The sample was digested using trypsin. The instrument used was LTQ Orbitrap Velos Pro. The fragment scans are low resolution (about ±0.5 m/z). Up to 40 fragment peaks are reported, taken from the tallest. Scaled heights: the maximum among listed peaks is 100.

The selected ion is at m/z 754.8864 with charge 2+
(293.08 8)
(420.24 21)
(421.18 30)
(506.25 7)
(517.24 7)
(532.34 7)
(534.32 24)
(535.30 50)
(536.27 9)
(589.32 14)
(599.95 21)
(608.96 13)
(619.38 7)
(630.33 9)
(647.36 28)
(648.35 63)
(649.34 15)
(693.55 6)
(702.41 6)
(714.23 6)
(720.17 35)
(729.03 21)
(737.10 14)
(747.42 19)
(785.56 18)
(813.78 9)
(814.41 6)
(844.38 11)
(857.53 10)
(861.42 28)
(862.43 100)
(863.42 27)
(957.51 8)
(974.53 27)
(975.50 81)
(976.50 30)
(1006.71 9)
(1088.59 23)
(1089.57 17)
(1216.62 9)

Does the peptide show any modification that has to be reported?
None.

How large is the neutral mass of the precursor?
1507.758 Da, obtained as 2 × (m/z − 1.00728).

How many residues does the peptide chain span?
13 residues.

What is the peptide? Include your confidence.
YEQILDVIDTGSR 99%

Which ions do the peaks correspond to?
293.08 -> b(2), 420.24 -> y(4), 421.18 -> b(3), 506.25 -> a(4), 534.32 -> b(4), 535.30 -> y(5), 536.27 -> y(5) 13C, 599.95 -> y(11)-H2O(2+), 608.96 -> y(11)(2+), 619.38 -> a(5), 630.33 -> b(5)-NH3 or y(6)-H2O, 647.36 -> b(5), 648.35 -> y(6), 649.34 -> y(6) 13C, 747.42 -> y(7), 844.38 -> b(7)-NH3 or y(8)-H2O, 861.42 -> b(7), 862.43 -> y(8), 863.42 -> y(8) 13C, 974.53 -> b(8), 975.50 -> y(9), 976.50 -> y(9) 13C, 1088.59 -> y(10), 1089.57 -> b(9), 1216.62 -> y(11)

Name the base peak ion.
m/z 862.43 represents y(8), namely the last 8 residues (DVIDTGSR), charge 1+.

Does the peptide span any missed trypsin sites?
None present.

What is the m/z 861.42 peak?
The peak at m/z 861.42 belongs to b(7), i.e. the first 7 residues (YEQILDV), charge 1+.